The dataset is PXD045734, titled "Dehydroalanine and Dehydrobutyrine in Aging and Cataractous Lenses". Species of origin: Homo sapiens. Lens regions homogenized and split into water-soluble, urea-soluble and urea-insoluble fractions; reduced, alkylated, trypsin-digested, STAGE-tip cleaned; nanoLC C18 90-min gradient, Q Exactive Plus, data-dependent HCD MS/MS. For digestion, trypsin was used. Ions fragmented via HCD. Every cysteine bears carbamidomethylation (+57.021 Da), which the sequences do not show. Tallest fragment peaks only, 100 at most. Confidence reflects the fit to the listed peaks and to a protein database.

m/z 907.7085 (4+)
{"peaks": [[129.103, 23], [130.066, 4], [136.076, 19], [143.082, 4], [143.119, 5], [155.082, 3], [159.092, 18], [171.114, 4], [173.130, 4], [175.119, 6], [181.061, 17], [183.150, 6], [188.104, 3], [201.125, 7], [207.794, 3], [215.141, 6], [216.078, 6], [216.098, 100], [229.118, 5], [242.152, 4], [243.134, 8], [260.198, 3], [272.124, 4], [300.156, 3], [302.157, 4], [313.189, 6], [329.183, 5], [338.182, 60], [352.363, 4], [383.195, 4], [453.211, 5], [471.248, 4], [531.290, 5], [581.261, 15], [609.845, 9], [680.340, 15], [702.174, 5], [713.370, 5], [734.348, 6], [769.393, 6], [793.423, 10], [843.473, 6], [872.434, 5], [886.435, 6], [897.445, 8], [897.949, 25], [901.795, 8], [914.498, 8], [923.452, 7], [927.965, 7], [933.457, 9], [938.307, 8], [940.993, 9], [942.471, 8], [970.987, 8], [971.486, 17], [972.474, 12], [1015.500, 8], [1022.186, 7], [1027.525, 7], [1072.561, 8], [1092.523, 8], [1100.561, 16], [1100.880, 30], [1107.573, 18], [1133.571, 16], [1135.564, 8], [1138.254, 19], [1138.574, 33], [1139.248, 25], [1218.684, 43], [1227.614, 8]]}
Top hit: SQISMEQLEKLQ[+0.9840]GTLFSTEEEPSKLLVQN[+0.9840]YR (0.55); SQISMEQ[+0.9840]LEKLQGTLFSTEEEPSKLLVQN[+0.9840]YR (0.20); SQISMEQLEKLQGTLFSTEEEPSKLLVQN[+0.9840]YR at M+1 (0.05); anything else (0.20)
Protein match: Carbonic anhydrase 14 (CA14, Q9ULX7)
Measured neutral mass: 3626.805 Da
Assigned peaks, assuming the first:
- 216.098: b2
- 338.182: y2
- 1218.684: y10
- 136.076: immonium Y
- 1138.254: y29^3
- 971.486: y16^2 isotope
- 1100.561: y28^3
- 680.340: y5
- 581.261: y4
- 793.423: y6
- 609.845: y10^2
- 243.134: internal-LE
- 1227.614: y21^2
- 970.987: y16^2
- 897.445: y15^2
- 201.125: internal-IS
- 1027.525: y17^2
- 175.119: y1
- 313.189: internal-PSK
- 215.141: internal-TL
- 329.183: b3
- 453.211: y3
- 242.152: internal-QI
- 173.130: internal-IS-CO
- 188.104: a2
- 300.156: internal-LQ[+0.9840]G